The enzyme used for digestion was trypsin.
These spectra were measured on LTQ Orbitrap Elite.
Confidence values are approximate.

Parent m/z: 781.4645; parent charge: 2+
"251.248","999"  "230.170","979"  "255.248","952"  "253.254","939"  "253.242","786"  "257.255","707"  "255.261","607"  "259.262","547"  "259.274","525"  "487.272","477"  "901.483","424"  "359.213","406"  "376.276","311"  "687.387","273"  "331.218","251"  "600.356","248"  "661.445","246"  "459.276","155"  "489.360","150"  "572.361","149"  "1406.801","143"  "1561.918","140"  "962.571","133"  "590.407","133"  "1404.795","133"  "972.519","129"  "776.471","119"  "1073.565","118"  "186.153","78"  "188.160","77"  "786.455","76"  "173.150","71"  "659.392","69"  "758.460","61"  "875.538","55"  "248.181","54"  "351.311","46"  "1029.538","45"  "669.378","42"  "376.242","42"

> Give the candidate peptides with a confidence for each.
(+229.16)-EQLSVDATLK(+229.16) (very high)

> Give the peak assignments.
230.170 -> tag ion; 331.218 -> a1; 359.213 -> b1; 376.276 -> y1; 459.276 -> a2; 487.272 -> b2; 489.360 -> y2; 572.361 -> a3; 590.407 -> y3; 600.356 -> b3; 659.392 -> a4; 661.445 -> y4; 669.378 -> b4-H2O; 687.387 -> b4; 758.460 -> y5-H2O; 776.471 -> y5; 786.455 -> b5; 875.538 -> y6; 901.483 -> b6; 962.571 -> y7; 972.519 -> b7; 1073.565 -> b8; 1561.918 -> prec

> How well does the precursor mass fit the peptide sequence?
The expected m/z is 781.4637, making the error +1.0 ppm.

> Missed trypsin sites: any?
No site was missed.